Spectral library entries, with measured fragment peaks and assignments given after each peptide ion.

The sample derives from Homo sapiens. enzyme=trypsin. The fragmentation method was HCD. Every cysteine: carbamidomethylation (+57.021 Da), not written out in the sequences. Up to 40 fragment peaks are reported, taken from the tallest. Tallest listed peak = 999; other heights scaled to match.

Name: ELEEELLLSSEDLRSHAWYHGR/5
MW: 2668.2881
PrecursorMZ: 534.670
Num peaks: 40
120.082 140
173.130 116
197.130 225
199.182 187
215.140 129 a2
225.125 116 b2-H2O
239.096 228
241.081 135 int. EE-H2O
257.064 143
259.094 238 int. EE
299.064 697
354.168 195 b3-H2O
369.202 111 y3
370.127 170 int. EEE-H2O
372.179 123 b3
388.140 128 int. EEE
415.040 238
428.226 114 y10+++
483.214 151 b4-H2O
502.300 199
503.111 231
526.812 594
532.269 230 y4
538.594 275 y13+++
567.605 999 y14+++
605.301 630 y15+++
612.255 154 b5-H2O
615.388 207
630.262 159 b5
641.835 301 y10++
699.343 152 y11++
718.345 184 y5
743.351 163 b6
761.895 133
763.870 149 y12++
764.370 175 y12++ iso1
789.391 128 y6
807.387 454 y13++
843.504 290
850.904 548 y14++
Conf.: 99%